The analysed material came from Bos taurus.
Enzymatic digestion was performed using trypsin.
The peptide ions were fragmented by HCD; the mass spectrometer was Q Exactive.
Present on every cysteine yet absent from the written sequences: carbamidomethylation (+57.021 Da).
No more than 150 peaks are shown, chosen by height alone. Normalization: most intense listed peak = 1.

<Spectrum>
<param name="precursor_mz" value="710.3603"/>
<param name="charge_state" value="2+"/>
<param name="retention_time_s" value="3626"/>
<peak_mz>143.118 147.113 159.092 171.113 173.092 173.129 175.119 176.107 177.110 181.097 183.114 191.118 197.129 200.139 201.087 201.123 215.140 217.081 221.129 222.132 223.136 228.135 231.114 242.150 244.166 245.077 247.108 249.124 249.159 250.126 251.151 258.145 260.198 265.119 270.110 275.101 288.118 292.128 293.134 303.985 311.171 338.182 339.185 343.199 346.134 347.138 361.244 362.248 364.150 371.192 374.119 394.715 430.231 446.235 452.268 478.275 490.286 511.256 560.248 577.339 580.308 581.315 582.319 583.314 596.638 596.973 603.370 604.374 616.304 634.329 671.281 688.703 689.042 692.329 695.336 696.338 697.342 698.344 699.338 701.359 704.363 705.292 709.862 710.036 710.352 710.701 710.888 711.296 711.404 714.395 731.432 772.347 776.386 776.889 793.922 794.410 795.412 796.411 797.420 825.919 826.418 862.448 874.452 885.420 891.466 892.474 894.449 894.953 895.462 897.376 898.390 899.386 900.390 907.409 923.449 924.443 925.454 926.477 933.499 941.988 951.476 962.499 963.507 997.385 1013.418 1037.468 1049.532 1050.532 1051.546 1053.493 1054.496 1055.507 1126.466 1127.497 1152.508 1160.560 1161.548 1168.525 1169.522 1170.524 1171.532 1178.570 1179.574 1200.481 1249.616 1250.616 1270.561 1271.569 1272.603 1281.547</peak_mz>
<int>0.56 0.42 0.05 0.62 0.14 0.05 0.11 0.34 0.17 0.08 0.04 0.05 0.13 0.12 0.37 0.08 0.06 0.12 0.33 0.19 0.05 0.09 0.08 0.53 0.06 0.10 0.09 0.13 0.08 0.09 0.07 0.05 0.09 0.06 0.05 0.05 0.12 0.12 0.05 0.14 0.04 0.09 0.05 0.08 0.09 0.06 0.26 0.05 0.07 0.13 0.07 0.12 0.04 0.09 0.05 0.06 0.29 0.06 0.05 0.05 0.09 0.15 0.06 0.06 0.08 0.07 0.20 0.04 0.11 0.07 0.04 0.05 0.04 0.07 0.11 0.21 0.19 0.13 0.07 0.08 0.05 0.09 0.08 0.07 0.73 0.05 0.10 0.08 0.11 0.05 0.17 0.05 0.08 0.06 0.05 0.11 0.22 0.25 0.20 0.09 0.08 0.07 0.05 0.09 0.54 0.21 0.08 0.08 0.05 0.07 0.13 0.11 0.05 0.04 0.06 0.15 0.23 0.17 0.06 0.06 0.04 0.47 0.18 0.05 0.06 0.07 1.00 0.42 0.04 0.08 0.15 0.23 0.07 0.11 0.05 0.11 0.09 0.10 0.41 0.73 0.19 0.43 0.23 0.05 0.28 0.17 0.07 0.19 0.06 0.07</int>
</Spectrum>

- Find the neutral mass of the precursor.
  1418.706 Da. Working: subtract the proton mass 1.00728 from the m/z, then multiply by 2.

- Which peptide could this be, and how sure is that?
  GLAESACQLETLK
How sure: 0.99

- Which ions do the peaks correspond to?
  y9+: 1049.53
b2+: 171.11
a2+: 143.12
y7+: 891.47
b3+: 242.15
y8+: 962.50
y10+: 1178.57
y1+: 147.11
y9+ isotope: 1050.53
internal AE: 201.09
y4+: 490.29
y11+: 1249.62
y3+: 361.24
y10+ isotope: 1179.57
y7+ isotope: 892.47
y5+: 603.37
y8+ isotope: 963.51
y11+ isotope: 1250.62
y6+: 731.43
internal AE-CO: 173.09
b4+: 371.19
internal TL-H2O: 197.13
internal AES: 288.12
internal ES: 217.08
y10-H2O+: 1160.56
y11-H2O++: 616.30
y2+: 260.20
y10-NH3+: 1161.55
y7++: 446.24
a4+: 343.20
p-H2O++: 701.36
b6-H2O+: 511.26
internal TL: 215.14
internal AES-H2O: 270.11
y3+ isotope: 362.25
y6-NH3+: 714.40
y5+ isotope: 604.37
b7-H2O+: 671.28

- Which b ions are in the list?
  b2, b3 and b4.

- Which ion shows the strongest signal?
  You are looking at y9+ at m/z 1049.532, which corresponds to the last 9 residues (SACQLETLK), charge 1+.

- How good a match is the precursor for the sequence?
  That is an error of -1.0 ppm, since the calculated m/z is 710.3610.